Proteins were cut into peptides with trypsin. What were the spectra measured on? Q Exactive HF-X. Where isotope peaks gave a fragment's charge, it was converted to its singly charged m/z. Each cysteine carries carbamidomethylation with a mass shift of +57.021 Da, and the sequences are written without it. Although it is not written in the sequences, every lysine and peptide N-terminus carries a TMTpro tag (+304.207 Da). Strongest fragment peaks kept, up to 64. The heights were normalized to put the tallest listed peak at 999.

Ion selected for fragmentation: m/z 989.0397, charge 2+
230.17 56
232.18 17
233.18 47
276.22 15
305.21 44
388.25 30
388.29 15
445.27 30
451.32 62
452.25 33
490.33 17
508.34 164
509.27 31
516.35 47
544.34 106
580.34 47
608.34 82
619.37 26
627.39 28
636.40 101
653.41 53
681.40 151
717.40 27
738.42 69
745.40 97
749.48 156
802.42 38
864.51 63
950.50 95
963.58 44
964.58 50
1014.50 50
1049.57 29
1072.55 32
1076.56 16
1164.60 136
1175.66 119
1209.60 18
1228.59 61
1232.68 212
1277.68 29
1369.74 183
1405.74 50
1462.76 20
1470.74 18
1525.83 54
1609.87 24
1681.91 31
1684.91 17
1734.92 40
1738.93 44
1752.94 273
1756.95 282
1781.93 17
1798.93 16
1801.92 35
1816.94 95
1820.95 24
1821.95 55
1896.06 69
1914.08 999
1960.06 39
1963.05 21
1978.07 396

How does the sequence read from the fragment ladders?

From precursor m/z 989.0397 and charge 2+, the neutral mass comes to 1976.065 Da.

y ladder from the C-terminus, baseline water + proton = 19.018:
y1 451.32: +432.30 = K(+304.21)
y2 508.34: +57.02 = G
y3 636.40: +128.06 = Q
y4 749.48: +113.08 = L/I
y5 864.51: +115.03 = D
y6 963.58: +99.07 = V
y8 1175.66: +212.08 = a gap (could be D + P, in either order)
y9 1232.68: +57.02 = G
y10 1369.74: +137.06 = H
y(n) 1525.83: +156.09 = a gap (could be R, or G + V, in either order)
Remaining mass between the last y ion and MH+: 451.24 = M(+15.99) with the terminal +304.21

Start at 1.007 (a proton) and follow the b series from the N-terminus:
b1 452.25: +451.24 = M(+15.99) with the terminal +304.21
b2 509.27: +57.02 = G
b3 608.34: +99.07 = V
b4 745.40: +137.06 = H
b5 802.42: +57.02 = G
b7 1014.50: +212.08 = a gap (could be D + P, in either order)
b9 1228.59: +214.09 = a gap (could be D + V, in either order)

Putting the steps together: M(ox)GVHG[gap 212.08]VDLQGK. This is not a full sequence. Any L could be I.

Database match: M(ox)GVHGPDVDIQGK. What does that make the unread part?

- PD: calculated 212.080, observed 212.08
The peptide's calculated mass is 1976.065 Da.

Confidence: almost certain
Fragment assignments: 451.32 [y1], 508.34 [y2], 636.40 [y3], 749.48 [y4], 864.51 [y5], 963.58 [y6], 1175.66 [y8], 1232.68 [y9], 1369.74 [y10], 1525.83 [y12], 452.25 [b1], 509.27 [b2], 608.34 [b3], 745.40 [b4], 802.42 [b5], 1014.50 [b7], 1228.59 [b9], 490.33 [y2-H2O], 619.37 [y3-NH3], 445.27 [b2-CH4SO], 544.34 [b3-CH4SO], 681.40 [b4-CH4SO], 738.42 [b5-CH4SO], 950.50 [b7-CH4SO], 1049.57 [b8-CH4SO], 1164.60 [b9-CH4SO], 1277.68 [b10-CH4SO], 1405.74 [b11-CH4SO], 1462.76 [b12-CH4SO], 580.34 [a3], 717.40 [a4], 305.21 [whole tag], 964.58 [y6+i]